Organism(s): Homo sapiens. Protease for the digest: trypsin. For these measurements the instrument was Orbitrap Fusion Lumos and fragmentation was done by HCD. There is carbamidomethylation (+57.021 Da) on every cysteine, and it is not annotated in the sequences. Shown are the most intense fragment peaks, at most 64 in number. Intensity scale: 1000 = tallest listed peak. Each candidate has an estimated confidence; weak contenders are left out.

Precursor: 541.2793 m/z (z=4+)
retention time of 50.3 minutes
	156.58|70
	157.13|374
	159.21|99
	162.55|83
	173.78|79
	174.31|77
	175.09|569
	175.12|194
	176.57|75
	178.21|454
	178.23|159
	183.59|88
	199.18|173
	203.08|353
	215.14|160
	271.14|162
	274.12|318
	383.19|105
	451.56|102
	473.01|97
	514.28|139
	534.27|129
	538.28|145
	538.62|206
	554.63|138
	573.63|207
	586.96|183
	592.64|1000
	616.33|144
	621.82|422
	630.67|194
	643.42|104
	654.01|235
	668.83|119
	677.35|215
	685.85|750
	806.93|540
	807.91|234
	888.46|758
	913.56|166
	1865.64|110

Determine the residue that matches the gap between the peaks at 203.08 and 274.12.
A residue mass of 71.04, that of alanine (A), matches the observed gap of 71.04.

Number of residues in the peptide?
Residues: 17.

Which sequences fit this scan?
AMAIYK[GG]QSQHMTEVVRR, very high

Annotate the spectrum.
y13(3+) = 592.64 | y13(2+) = 888.46 | y11(2+) = 685.85 | a2 = 175.09 | y12(2+) = 806.93 | y10(2+) = 621.82 | b2 = 203.08 | b3 = 274.12 | y15(3+) = 654.01 | y11-NH3(2+) = 677.35 | y12(3+) M+1 = 538.62 | y1 = 175.12 | y12(3+) = 538.28 | y8(2+) = 514.28 | internal YK[GG]Q = 534.27

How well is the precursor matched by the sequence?
The m/z calculates to 541.2794, so the error is -0.2 ppm.

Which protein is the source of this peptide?
Cellular tumor antigen p53 (TP53, P04637), residues 159 to 175.

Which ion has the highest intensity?
It is y13(3+) at m/z 592.64: the last 13 residues (YKQSQHMTEVVRR), charge 3+.

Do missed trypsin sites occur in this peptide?
Missed sites: 1, after R16.